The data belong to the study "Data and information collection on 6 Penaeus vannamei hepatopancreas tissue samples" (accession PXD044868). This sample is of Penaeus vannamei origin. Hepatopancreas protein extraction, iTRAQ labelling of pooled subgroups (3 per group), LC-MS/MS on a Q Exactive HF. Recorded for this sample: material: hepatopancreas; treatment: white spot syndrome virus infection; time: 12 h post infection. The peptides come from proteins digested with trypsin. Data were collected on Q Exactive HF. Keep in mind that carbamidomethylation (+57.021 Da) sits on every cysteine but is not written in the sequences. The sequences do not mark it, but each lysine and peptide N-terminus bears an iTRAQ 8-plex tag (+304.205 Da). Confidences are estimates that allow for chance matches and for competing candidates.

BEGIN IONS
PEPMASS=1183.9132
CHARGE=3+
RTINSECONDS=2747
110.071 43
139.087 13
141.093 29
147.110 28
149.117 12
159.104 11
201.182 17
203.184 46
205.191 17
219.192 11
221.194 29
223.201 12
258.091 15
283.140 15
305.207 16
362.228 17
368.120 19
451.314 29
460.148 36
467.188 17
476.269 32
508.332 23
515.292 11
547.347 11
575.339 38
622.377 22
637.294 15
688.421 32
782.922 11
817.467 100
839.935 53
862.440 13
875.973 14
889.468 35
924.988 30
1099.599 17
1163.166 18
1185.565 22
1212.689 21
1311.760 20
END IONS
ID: GNVLEPQGIVHDDVAVANMEMECDNGK
Assignment confidence: 0.99
Intensity explained: 59%; Bonds covered: 14 of 26; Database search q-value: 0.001; Protein: Uncharacterized protein (C7M84_007383, A0A3R7QPS5); Location: 321-347; Protein's organism: Penaeus vannamei; Observed mass: 3548.718 Da
Fragment ions:
| m/z | ion |
|---|---|
| 817.47 | b5 |
| 839.94 | b13++ |
| 110.07 | imm H |
| 575.34 | b3 |
| 889.47 | b14++ |
| 476.27 | b2 |
| 688.42 | b4 |
| 924.99 | b15++ |
| 451.31 | y1 |
| 508.33 | y2 |
| 622.38 | y3 |
| 1212.69 | b9 |
| 1311.76 | b10 |
| 368.12 | int(HDD) |
| 362.23 | b1 |
| 467.19 | int(VHDD) |
| 1099.60 | b8 |
| 283.14 | int(PQG) |
| 547.35 | a3 |